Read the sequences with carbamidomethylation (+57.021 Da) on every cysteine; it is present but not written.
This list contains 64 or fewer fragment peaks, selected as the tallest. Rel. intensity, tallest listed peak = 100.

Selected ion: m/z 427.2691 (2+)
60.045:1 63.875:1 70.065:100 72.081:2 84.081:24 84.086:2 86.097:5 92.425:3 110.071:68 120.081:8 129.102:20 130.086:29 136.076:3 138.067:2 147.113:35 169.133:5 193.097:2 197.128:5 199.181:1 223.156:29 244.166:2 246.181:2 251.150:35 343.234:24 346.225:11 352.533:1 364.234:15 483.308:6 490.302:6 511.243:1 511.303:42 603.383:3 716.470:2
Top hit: HLIFPVK (prob. 99%)
Elemental formula: C43H68N10O8
Intensity explained: 96%
From protein: Large ribosomal subunit protein bL25 (rplY, P56078)
Residues: 54-60
Observed mass: 852.524 Da
Fragment assignments: immonium P at 70.065, immonium V at 72.081, immonium K-NH3 at 84.081, immonium L/I at 86.097, immonium H at 110.071, immonium F at 120.081, y1-H2O at 129.102, y1-NH3 at 130.086, y1 at 147.113, int PV-CO at 169.133, int PV at 197.128, a2 at 223.156, y2 at 246.181, b2 at 251.150, y3 at 343.234, b3-H2O at 346.225, b3 at 364.234, a4 at 483.308, y4 at 490.302, b4 at 511.303, y5 at 603.383, y6 at 716.470

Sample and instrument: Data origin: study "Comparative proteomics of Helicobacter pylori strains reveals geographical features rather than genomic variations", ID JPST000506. Experimental condition: organism: Helicobacter pylori. Protein digestion was performed with trypsin.